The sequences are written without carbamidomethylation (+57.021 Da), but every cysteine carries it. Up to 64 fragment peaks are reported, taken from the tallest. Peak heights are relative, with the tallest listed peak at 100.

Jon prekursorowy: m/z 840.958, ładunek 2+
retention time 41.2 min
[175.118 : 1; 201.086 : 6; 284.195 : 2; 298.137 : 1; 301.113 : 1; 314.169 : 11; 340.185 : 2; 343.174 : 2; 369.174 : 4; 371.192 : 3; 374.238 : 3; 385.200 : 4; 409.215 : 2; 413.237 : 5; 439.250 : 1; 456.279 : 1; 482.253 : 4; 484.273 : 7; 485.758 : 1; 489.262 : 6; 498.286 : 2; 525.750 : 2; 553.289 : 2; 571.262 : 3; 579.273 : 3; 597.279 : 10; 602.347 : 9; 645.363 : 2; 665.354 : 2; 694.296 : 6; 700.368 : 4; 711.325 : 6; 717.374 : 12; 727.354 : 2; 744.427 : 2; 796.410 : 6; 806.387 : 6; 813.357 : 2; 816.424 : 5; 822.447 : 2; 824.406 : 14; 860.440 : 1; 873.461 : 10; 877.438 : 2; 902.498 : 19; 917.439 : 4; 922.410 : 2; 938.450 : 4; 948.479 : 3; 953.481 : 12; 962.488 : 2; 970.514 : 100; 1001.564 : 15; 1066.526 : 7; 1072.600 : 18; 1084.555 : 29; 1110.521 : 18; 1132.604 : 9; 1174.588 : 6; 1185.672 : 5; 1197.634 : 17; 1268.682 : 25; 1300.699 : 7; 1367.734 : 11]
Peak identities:
y3 +NIK	374.238
y4 +D	489.262
y5 +L	602.347
y6 +D	717.374
y8 +GV	873.461
y9 +P	970.514
y9++	485.758
y10 +N	1084.555
y11 +L	1197.634
y12 +A	1268.682
y13 +V	1367.734
b2 +AE	201.086
b3 +I	314.169
b4 +V	413.237
b5 +A	484.273
y9-NH3	953.481
a5	456.279
int. IVA	284.195
int. PGVD	369.174
Rank 1: AEIVALNPGVDLDNIK
Estimated confidence: near certain
Other candidates: none found
PTMs: none | Molecular formula: C74H125N19O25 | Explained intensity: 55% | Cleavages seen: 11 of 15 | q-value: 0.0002 | Source protein: LysM domain-containing protein (PPAR00522_LOCUS1652, A0A7S0UNS3) | Residues the ladder does not order: A1-E2, G9-V10, N14-K16

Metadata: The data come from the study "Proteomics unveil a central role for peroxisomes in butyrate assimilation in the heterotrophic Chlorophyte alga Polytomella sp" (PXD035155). The sample comes from Polytomella sp. SAG 198.80. Sample conditions: strain: SAG 198.80; material: cells; medium: HAP medium with acetate (1 gC/L); time: exponential growth phase. The digesting enzyme was trypsin. What were the spectra measured on? Q Exactive HF.